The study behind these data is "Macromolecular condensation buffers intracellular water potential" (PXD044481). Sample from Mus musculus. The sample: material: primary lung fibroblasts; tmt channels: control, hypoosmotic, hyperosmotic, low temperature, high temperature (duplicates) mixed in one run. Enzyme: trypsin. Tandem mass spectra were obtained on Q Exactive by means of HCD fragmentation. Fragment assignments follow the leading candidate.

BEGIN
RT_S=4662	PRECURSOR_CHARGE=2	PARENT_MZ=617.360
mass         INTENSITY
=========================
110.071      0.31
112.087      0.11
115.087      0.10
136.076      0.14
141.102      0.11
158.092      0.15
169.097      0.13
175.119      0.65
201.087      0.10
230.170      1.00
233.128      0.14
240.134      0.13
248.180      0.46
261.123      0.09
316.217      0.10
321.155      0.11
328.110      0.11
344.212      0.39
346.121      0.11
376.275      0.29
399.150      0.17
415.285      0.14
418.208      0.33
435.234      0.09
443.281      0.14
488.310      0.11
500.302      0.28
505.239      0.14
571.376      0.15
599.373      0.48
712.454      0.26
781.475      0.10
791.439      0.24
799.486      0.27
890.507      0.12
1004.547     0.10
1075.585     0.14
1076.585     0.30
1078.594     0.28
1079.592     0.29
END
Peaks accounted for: 112.087 [imm R-NH3] | 136.076 [imm Y] | 158.092 [y1-NH3] | 175.119 [y1] | 230.170 [intact tag] | 233.128 [internal PY-CO] | 261.123 [internal PY] | 316.217 [a1] | 321.155 [y2-NH3] | 344.212 [b1] | 415.285 [a2] | 418.208 [y3-NH3] | 435.234 [y3] | 443.281 [b2] | 500.302 [b3] | 505.239 [y4-NH3] | 571.376 [a4] | 599.373 [b4] | 712.454 [b5] | 781.475 [b6-H2O] | 791.439 [y7] | 799.486 [b6] | 890.507 [y8]
Candidate: [+229.1629]-NVGVISPYR, very strong, 99%
PTMs: a TMT 6/10/11-plex tag on the N-terminus; Intensity explained: 63%; Bond coverage: 7 of 8; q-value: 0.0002; Species: Mus musculus; Stretches of unproven order: P7-Y8